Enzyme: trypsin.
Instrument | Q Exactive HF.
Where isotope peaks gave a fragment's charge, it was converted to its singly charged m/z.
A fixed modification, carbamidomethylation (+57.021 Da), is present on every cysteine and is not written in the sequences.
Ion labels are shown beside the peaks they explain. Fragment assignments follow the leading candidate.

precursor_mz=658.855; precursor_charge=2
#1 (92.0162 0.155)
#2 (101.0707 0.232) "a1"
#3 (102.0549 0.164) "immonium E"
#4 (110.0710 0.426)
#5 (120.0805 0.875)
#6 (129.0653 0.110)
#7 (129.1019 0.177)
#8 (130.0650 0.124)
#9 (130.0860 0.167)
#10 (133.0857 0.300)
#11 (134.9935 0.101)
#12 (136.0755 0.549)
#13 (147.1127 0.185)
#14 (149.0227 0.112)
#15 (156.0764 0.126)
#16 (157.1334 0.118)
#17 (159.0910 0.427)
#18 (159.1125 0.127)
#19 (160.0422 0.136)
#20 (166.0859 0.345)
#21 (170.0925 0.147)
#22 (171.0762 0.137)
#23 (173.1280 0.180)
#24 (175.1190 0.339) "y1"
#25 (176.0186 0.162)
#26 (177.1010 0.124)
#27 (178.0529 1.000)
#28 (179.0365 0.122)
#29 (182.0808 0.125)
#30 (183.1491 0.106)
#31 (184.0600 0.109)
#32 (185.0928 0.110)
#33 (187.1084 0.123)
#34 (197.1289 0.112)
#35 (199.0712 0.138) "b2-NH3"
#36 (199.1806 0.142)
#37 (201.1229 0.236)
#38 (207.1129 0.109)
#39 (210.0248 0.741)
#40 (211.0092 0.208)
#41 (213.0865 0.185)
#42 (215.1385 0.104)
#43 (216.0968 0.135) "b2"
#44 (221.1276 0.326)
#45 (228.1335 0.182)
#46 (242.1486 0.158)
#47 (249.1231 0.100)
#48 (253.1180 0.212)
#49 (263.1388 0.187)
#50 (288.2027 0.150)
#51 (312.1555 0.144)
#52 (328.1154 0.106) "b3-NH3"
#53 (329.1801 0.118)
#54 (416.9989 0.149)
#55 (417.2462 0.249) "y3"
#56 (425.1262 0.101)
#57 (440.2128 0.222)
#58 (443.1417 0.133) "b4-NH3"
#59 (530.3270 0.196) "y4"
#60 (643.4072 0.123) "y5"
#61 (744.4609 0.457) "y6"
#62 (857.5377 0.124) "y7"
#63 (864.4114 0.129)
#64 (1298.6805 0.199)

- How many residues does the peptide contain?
  Residue count: 11.

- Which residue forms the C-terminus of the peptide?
  Arginine (R)

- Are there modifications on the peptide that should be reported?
  No.

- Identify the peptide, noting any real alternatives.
  QSEDITLILER (confidence 99%)